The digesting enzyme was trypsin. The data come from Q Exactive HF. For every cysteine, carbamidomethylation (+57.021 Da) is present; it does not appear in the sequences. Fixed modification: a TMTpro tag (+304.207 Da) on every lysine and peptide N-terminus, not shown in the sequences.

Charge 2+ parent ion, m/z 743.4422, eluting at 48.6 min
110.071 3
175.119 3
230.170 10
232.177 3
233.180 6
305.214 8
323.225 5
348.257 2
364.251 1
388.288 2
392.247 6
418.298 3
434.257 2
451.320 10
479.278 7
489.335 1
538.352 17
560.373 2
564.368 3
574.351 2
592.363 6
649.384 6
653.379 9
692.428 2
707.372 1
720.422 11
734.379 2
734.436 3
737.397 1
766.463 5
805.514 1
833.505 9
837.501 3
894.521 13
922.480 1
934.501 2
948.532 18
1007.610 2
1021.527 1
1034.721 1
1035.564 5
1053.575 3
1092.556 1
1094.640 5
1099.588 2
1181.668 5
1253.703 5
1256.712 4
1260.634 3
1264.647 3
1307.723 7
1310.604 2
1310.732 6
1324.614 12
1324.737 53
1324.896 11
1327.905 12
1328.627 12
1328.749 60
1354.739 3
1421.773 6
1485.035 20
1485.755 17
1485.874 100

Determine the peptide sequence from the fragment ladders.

Precursor neutral mass is 1484.870 Da (m/z 743.4422, charge state 2+).

y ladder as read from the C-terminus, with water plus a proton (19.018) as the base:
y1 451.320: +432.302 = K(+304.21)
y2 538.352: +87.032 = S
y3 653.379: +115.027 = D
y4 766.463: +113.084 = L/I
y5 837.501: +71.038 = A
y6 894.521: +57.020 = G
y7 1007.610: +113.089 = L/I
y8 1094.640: +87.030 = S
From the last y ion to the intact peptide (MH+): 391.24 = S with the terminal +304.21

With a proton (1.007) as the starting point, the b ladder from the N-terminus reads:
b1 392.247: +391.240 = S with the terminal +304.21
b2 479.278: +87.031 = S
b3 592.363: +113.085 = L/I
b4 649.384: +57.021 = G
b5 720.422: +71.038 = A
b6 833.505: +113.083 = L/I
b7 948.532: +115.027 = D
b8 1035.564: +87.032 = S
Subtracting water and the last b ion from MH+: 432.30 = K(+304.21)

Answer: the peptide is SSIGAIDSK, with calculated mass 1484.870 Da. The mass differences alone cannot distinguish L from I.

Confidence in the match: secure
Assignments: whole tag (305.214) | a1+ (364.251) | b1+ (392.247) | y1+ (451.320) | b2+ (479.278) | y2+ (538.352) | a3+ (564.368) | b3-H2O+ (574.351) | b3+ (592.363) | b4+ (649.384) | y3+ (653.379) | a5+ (692.428) | b5+ (720.422) | prec-H2O++ (734.436) | y4+ (766.463) | a6+ (805.514) | b6+ (833.505) | y5+ (837.501) | y6+ (894.521) | b7+ (948.532) | y7+ (1007.610) | b8+ (1035.564) | y8+ (1094.640) | prec+ (1485.874)